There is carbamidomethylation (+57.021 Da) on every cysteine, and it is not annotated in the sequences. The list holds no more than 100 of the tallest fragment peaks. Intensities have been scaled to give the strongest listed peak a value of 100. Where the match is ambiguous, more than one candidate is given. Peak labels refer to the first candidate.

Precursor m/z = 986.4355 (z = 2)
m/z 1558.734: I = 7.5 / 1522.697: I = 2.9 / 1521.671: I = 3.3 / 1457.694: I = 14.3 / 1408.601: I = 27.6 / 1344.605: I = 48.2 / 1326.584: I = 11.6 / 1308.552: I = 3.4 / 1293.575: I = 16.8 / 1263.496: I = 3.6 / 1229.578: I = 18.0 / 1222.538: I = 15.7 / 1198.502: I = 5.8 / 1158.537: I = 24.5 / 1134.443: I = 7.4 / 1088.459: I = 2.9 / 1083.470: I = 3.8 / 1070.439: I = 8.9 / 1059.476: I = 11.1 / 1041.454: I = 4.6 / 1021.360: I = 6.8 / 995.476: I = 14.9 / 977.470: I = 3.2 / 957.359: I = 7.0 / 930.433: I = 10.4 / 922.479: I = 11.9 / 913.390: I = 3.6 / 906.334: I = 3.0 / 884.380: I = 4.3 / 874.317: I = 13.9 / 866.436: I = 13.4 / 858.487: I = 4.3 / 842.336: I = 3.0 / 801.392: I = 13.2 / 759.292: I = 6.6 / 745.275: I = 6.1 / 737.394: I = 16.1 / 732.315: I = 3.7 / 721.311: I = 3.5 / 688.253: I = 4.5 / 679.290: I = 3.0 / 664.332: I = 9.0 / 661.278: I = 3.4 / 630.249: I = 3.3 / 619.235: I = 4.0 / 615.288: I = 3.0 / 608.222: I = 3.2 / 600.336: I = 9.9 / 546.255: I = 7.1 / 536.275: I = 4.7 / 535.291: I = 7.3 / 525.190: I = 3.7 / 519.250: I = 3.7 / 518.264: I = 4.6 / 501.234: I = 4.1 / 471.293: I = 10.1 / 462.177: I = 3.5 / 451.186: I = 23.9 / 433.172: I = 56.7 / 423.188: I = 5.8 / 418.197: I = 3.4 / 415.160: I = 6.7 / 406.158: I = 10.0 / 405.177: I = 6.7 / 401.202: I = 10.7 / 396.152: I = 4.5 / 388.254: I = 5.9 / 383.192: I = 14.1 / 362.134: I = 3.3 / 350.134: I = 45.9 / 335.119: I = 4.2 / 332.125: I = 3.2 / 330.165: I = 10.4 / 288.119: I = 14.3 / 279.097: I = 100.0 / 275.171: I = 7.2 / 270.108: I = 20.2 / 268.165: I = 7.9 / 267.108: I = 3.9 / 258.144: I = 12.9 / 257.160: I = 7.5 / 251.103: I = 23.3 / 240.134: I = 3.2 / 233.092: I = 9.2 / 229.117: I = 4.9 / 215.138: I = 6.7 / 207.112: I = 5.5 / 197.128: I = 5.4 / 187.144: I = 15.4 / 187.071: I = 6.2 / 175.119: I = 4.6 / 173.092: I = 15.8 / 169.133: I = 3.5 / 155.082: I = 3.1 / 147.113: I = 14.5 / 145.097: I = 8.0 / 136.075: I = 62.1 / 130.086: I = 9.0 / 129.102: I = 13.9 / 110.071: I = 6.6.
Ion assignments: 147.113 [y1] | 275.171 [y2] | 388.254 [y3] | 535.291 [y4] | 664.332 [y5] | 801.392 [y6] | 930.433 [y7] | 1059.476 [y8] | 1222.538 [y9] | 1293.575 [y10] | 1408.601 [y11] | 279.097 [b2] | 350.134 [b3] | 451.186 [b4] | 679.290 [b6] | 913.390 [b8] | 129.102 [y1-H2O] | 130.086 [y1-NH3] | 257.160 [y2-H2O] | 258.144 [y2-NH3] | 471.293 [y4-CH4SO] | 518.264 [y4-NH3] | 600.336 [y5-CH4SO] | 737.394 [y6-CH4SO] | 866.436 [y7-CH4SO] | 995.476 [y8-CH4SO] | 1158.537 [y9-CH4SO] | 1229.578 [y10-CH4SO] | 1344.605 [y11-CH4SO] | 1457.694 [y12-CH4SO] | 1558.734 [y13-CH4SO] | 332.125 [b3-H2O] | 433.172 [b4-H2O] | 546.255 [b5-H2O] | 661.278 [b6-H2O] | 732.315 [b7-H2O] | 251.103 [a2] | 423.188 [a4] | 145.097 [int AT-CO] | 155.082 [int AT-H2O] | 173.092 [int AT] | 187.071 [int DA] | 187.144 [int TI-CO] | 197.128 [int TI-H2O] | 215.138 [int TI] | 229.117 [int ID] | 267.108 [int EH] | 270.108 [int DAT-H2O] | 288.119 [int DAT] | 330.165 [int TID] | 396.152 [int EEH] | 401.202 [int DATI] | 525.190 [int EEHE] | 110.071 [imm. H] | 136.075 [imm. Y]
Potential peptides:
1. YDATIDAYEEHEM(+15.99)LQK [99%]
Molecular formula: C85H126N20O32S | Calculated mass: 1970.8568 Da | Error: -0.2 ppm | Intensity explained: 77% | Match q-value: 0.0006 | Measured neutral mass: 1970.856 Da

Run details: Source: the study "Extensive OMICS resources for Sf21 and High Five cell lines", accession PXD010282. Species listed for the study: Spodoptera frugiperda and Trichoplusia ni. Sample conditions: strain: Sf21; material: cells; extract: tryptic peptides, high pH reversed-phase prefractionated; method: MaxQuant Andromeda peak list, HCD FTMS. The peptides come from proteins digested with trypsin. The peak lists were processed by MaxQuant, which moves fragments of known charge to their 1+ m/z.